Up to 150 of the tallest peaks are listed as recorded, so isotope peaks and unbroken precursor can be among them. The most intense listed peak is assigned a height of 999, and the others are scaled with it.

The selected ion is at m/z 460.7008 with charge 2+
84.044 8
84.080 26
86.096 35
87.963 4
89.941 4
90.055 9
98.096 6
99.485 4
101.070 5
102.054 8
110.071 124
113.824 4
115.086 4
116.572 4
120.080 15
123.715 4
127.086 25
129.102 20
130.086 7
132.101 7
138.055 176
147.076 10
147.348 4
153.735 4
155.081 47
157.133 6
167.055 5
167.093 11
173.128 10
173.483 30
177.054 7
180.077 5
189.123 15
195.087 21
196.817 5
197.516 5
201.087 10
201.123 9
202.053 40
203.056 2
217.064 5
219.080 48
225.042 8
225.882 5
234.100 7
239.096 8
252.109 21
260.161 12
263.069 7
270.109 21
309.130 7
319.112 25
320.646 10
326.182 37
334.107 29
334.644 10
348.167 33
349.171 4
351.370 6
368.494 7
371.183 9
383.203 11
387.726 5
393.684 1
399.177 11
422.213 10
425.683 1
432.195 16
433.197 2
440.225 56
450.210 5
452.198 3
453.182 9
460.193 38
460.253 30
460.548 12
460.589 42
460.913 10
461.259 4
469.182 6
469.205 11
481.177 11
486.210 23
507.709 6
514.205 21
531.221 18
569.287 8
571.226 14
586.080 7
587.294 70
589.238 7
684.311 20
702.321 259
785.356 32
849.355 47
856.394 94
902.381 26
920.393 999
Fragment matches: 132.101: y1+, 189.123: y2+, 326.182: y3+, 383.203: y4+, 440.225: y5+, 587.294: y6+, 702.321: y7+, 849.355: y8+, 219.080: b2+, 334.107: b3+, 481.177: b4+, 684.311: y7-H2O+, 785.356: y8-CH4SO+, 155.081: b2-CH4SO+, 270.109: b3-CH4SO+, 531.221: b6-CH4SO+, 453.182: a4+, 920.393: prec+, 252.109: int GGH, 309.130: int GGHG, 399.177: int FGGH, 86.096: imm(L/I), 110.071: imm(H), 120.080: imm(F)
Best match: AM[+15.9949]DFGGHGL 99%
Molecular formula: C39H57N11O13S; Calculated mass: 919.3858 Da; Precursor mass error: +1.4 ppm; Intensity explained: 65%; Bond coverage: 8 of 8; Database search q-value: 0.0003; Residues the ladder does not order: none

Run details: Taxon: Homo sapiens. Enzyme: none (no digestion step). These spectra were measured on Orbitrap Fusion.